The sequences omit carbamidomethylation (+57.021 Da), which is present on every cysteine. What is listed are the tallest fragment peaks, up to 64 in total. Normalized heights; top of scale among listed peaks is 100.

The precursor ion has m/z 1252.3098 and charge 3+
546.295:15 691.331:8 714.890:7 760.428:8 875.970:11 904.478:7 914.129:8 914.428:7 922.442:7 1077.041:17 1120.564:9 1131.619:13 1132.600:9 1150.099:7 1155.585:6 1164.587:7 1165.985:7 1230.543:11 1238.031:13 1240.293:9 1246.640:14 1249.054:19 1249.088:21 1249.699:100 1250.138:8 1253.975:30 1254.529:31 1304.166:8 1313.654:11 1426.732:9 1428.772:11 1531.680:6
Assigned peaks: {"y5": 546.30, "y7": 760.43, "y9": 904.48, "y11": 1131.62, "y14": 1428.77, "y14++": 714.89, "y23++": 1155.59, "y26++": 1313.65, "b21++": 1077.04, "b22++": 1120.56, "b26-NH3++": 1304.17, "precursor-NH3+++": 1246.64}
Shortlist:
  KPVILADGTYATQSAASETTFSSPTVVQGSLTSGNLR (confidence 90%)
Chemical formula: C162H264N44O58
Monoisotopic mass: 3753.9061 Da
Intensity explained: 28%
Observed mass: 3753.908 Da

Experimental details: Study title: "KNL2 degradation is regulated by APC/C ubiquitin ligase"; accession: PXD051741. Species: Arabidopsis thaliana. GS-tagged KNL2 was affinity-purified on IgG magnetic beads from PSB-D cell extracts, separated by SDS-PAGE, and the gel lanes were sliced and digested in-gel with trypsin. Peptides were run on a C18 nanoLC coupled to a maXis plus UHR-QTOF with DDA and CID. Conditions of this sample: extract: IgG bead affinity purification, in-gel tryptic digest. Digestion enzyme: trypsin. The data come from maXis.